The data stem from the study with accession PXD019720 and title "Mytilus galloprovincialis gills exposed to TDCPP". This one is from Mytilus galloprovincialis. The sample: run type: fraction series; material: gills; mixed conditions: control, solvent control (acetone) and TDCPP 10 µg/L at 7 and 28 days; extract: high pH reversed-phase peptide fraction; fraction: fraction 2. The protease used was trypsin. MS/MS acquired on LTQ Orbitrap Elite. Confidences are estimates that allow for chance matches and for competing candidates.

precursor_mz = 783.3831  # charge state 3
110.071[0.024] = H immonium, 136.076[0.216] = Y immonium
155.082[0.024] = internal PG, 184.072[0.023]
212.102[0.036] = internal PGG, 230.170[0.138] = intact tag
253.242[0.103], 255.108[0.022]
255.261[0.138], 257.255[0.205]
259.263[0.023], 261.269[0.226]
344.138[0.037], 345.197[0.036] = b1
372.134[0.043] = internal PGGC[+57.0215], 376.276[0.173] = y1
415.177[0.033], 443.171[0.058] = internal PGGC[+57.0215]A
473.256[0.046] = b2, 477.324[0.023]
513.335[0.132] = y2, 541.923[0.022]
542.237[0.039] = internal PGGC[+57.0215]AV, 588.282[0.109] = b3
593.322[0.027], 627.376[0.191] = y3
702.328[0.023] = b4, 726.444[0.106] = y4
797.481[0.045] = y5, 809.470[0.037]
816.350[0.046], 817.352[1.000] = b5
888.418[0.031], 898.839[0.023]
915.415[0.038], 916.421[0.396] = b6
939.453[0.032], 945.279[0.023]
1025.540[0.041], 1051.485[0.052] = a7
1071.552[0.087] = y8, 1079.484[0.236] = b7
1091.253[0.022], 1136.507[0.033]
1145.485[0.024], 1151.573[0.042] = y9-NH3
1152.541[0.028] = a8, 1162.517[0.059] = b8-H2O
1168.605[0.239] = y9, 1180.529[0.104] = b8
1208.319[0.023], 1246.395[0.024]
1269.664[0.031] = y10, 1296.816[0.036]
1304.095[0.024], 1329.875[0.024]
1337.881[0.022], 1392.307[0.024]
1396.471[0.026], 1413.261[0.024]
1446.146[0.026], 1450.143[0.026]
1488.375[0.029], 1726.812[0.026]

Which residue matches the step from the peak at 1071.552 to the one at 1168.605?
Measured gap 97.053 versus residue mass 97.053: a match to proline (P).

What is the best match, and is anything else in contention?
- [+229.1629]-DQDNDVYTPGGC[+57.0215]AVNHK[+229.1629] (confidence 0.99)